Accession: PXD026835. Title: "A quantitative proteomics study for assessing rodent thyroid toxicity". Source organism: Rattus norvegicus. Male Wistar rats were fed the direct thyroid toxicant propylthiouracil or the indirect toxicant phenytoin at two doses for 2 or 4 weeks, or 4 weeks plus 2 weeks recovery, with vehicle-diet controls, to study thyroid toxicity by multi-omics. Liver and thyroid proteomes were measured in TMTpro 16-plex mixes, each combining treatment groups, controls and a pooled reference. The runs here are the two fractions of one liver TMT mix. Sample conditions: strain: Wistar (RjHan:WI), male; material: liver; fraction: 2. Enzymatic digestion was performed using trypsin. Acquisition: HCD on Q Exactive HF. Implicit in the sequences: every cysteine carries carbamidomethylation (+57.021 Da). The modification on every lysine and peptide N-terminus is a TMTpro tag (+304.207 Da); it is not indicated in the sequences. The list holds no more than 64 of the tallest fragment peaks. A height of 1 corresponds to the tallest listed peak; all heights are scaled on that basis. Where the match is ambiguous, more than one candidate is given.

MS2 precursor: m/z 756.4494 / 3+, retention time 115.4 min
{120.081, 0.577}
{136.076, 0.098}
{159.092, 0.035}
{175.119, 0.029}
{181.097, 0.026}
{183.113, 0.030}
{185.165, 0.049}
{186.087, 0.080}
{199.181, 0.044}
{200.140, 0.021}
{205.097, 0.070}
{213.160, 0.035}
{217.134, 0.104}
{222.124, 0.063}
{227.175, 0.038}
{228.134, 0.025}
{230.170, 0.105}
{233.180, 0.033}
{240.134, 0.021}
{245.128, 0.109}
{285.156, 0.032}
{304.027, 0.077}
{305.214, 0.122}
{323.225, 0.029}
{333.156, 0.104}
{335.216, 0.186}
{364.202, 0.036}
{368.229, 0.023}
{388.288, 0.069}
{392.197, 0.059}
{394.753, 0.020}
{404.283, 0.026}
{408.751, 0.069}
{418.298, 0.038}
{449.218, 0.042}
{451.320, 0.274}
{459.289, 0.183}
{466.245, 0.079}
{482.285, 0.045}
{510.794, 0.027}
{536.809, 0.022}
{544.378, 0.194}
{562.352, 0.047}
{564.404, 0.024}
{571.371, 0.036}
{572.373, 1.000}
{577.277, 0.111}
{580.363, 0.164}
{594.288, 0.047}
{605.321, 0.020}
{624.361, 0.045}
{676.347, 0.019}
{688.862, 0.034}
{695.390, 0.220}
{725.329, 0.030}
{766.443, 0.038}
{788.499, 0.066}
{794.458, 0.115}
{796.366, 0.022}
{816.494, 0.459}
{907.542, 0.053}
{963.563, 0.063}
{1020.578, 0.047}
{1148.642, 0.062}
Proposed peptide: PGLPFFGQVLLVDEK, probability 99%
Theoretical neutral mass: 2266.3222 Da; Share of listed intensity explained: 76%; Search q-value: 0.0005; Neutral mass: 2266.326 Da; Order taken from the database: P1-G2, P4-F5, V9-L10
Ions assigned:
{120.081, 0.577} <F immonium>
{136.076, 0.098} <?>
{159.092, 0.035} <?>
{175.119, 0.029} <?>
{181.097, 0.026} <?>
{183.113, 0.030} <?>
{185.165, 0.049} <internal-VL-28>
{186.087, 0.080} <internal-GQ>
{199.181, 0.044} <internal-LL-28>
{200.140, 0.021} <internal-QV-28>
{205.097, 0.070} <internal-FG>
{213.160, 0.035} <internal-VL>
{217.134, 0.104} <internal-PF-28>
{222.124, 0.063} <?>
{227.175, 0.038} <internal-LL>
{228.134, 0.025} <internal-QV>
{230.170, 0.105} <?>
{233.180, 0.033} <?>
{240.134, 0.021} <?>
{245.128, 0.109} <internal-PF>
{285.156, 0.032} <internal-GQV>
{304.027, 0.077} <?>
{305.214, 0.122} <tag ion>
{323.225, 0.029} <?>
{333.156, 0.104} <internal-FGQ>
{335.216, 0.186} <?>
{364.202, 0.036} <?>
{368.229, 0.023} <?>
{388.288, 0.069} <?>
{392.197, 0.059} <internal-PFF>
{394.753, 0.020} <?>
{404.283, 0.026} <?>
{408.751, 0.069} <?>
{418.298, 0.038} <?>
{449.218, 0.042} <internal-PFFG>
{451.320, 0.274} <y1>
{459.289, 0.183} <b2>
{466.245, 0.079} <?>
{482.285, 0.045} <?>
{510.794, 0.027} <?>
{536.809, 0.022} <?>
{544.378, 0.194} <a3>
{562.352, 0.047} <y2-18>
{564.404, 0.024} <?>
{571.371, 0.036} <?>
{572.373, 1.000} <b3>
{577.277, 0.111} <internal-PFFGQ>
{580.363, 0.164} <y2>
{594.288, 0.047} <?>
{605.321, 0.020} <?>
{624.361, 0.045} <?>
{676.347, 0.019} <internal-PFFGQV>
{688.862, 0.034} <?>
{695.390, 0.220} <y3>
{725.329, 0.030} <?>
{766.443, 0.038} <?>
{788.499, 0.066} <a5>
{794.458, 0.115} <y4>
{796.366, 0.022} <?>
{816.494, 0.459} <b5>
{907.542, 0.053} <y5>
{963.563, 0.063} <b6>
{1020.578, 0.047} <b7>
{1148.642, 0.062} <b8>